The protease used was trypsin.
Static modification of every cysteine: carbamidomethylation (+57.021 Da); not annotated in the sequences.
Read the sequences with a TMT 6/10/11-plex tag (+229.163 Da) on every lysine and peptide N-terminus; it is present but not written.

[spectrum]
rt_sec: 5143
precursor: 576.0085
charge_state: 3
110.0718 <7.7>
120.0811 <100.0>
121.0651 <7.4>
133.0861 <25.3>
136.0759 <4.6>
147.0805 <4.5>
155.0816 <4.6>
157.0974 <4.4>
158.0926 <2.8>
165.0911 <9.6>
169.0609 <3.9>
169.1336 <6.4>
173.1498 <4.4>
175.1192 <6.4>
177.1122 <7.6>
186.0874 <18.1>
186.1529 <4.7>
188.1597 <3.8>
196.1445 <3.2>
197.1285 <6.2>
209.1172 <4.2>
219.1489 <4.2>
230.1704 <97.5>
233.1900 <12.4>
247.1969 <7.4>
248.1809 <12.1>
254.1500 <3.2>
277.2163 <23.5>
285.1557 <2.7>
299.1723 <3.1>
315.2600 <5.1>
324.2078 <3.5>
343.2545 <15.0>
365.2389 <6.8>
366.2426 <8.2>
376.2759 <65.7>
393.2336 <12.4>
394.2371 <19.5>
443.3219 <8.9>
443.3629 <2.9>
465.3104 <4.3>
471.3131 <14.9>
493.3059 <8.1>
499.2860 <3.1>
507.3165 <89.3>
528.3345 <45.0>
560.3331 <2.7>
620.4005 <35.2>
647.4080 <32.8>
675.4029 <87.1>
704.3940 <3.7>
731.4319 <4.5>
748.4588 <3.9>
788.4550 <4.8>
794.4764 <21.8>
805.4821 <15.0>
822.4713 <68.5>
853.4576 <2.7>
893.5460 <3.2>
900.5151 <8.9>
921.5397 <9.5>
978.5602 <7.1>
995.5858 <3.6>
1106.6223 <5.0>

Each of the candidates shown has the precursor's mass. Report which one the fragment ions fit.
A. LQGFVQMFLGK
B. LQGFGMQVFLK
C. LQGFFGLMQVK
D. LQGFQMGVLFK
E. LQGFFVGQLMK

The answer is E. Ion matches (b and y): 5 for A, 5 for B, 6 for C, 5 for D and 13 for E.

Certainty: 99%
Annotation: 120.0811 Imm-F, 157.0974 internal VG, 158.0926 internal QG-CO, 186.0874 internal QG, 230.1704 whole tag, 285.1557 internal VGQ, 299.1723 internal GQL, 315.2600 a(1), 343.2545 b(1), 376.2759 y(1), 443.3219 a(2), 471.3131 b(2), 507.3165 y(2), 528.3345 b(3), 620.4005 y(3), 647.4080 a(4), 675.4029 b(4), 731.4319 y(4)-NH3, 748.4588 y(4), 788.4550 y(5)-NH3, 794.4764 a(5), 805.4821 y(5), 822.4713 b(5), 893.5460 a(6), 921.5397 b(6), 978.5602 b(7), 1106.6223 b(8)